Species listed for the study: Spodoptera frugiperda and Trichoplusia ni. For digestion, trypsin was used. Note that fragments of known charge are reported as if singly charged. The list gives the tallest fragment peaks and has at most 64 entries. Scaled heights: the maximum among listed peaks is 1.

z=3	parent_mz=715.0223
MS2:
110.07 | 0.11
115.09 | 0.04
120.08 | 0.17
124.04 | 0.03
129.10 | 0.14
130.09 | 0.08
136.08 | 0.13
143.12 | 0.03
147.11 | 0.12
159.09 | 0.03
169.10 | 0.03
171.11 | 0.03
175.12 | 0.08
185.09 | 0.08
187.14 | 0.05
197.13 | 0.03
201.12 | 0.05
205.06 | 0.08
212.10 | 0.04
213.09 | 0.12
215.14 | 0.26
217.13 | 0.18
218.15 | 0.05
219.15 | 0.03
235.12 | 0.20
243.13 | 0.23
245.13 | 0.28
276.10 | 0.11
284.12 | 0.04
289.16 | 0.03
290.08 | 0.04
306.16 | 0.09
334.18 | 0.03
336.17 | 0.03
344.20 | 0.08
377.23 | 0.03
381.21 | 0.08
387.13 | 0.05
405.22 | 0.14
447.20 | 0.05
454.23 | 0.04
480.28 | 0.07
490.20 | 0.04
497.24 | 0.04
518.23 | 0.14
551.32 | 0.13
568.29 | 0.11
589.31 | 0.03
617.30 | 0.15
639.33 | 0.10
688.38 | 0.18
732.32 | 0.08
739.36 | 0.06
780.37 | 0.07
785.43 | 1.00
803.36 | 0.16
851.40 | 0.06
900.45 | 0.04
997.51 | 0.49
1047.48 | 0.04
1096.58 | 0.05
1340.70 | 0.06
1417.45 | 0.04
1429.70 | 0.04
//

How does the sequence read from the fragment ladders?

Precursor neutral mass is 2142.045 Da (m/z 715.0223, charge state 3+).

Starting from water plus a proton (19.018), the y series reads from the C-terminus:
y1 147.11: +128.09 = K
y2 218.15: +71.04 = A
y3 381.21: +163.06 = Y
y4 480.28: +99.07 = V
y5 551.32: +71.04 = A
y6 688.38: +137.06 = H
y7 785.43: +97.05 = P
y8 900.45: +115.02 = D
y9 997.51: +97.06 = P
y10 1096.58: +99.07 = V
y12 1340.70: +244.12 = tentatively F + P, or L/I + M, order unknown
How far from the last y ion to MH+? 802.35 = residues not identified by this step

For the b series, read from the N-terminus and start from a proton (1.007):
b2 243.13: +242.12 = tentatively E + L/I, or K + N, order unknown
b? 518.23: +275.10 = tentatively M(+15.99) + Q, order unknown
b? 617.30: +99.07 = V
b? 732.32: +115.02 = D
b? 803.36: +71.04 = A
b? 1047.48: +244.12 = tentatively F + P, or L/I + M, order unknown

Reading, N- to C-terminus: <gap 242.12><gap 275.10>VDA<gap 244.12>VPDPHAVYAK (unresolved stretches are given as masses).

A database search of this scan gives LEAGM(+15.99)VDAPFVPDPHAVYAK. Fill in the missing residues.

Gap 242.12 -> LE (242.127)
Gap 275.10 -> AGM(+15.99) (275.094)
Gap 244.12 -> PF (244.121)
The whole peptide comes to 2142.046 Da, against 2142.045 measured.

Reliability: very strong, 99%
Assignments: 110.07 -> imm(H) | 120.08 -> imm(F) | 129.10 -> y1-H2O | 130.09 -> y1-NH3 | 136.08 -> imm(Y) | 143.12 -> int. AV-CO | 147.11 -> y1 | 169.10 -> int. AP | 171.11 -> int. AV | 185.09 -> int. PD-CO | 197.13 -> int. VP | 201.12 -> y2-NH3 | 205.06 -> int. GM(+15.99) | 213.09 -> int. PD | 215.14 -> a2 | 217.13 -> int. PF-CO | 218.15 -> y2 | 235.12 -> int. PH | 243.13 -> b2 | 245.13 -> int. PF | 276.10 -> int. AGM(+15.99) | 284.12 -> int. DAP | 306.16 -> int. PHA | 334.18 -> int. AVY | 344.20 -> int. PFV | 381.21 -> y3 | 405.22 -> int. PHAV | 447.20 -> int. PDPH | 454.23 -> b5-CH4SO | 480.28 -> y4 | 518.23 -> b5 | 551.32 -> y5 | 568.29 -> int. PHAVY | 589.31 -> a6 | 617.30 -> b6 | 639.33 -> int. PHAVYA | 688.38 -> y6 | 732.32 -> b7 | 739.36 -> b8-CH4SO | 785.43 -> y7 | 803.36 -> b8 | 900.45 -> y8 | 997.51 -> y9 | 1047.48 -> b10 | 1096.58 -> y10 | 1340.70 -> y12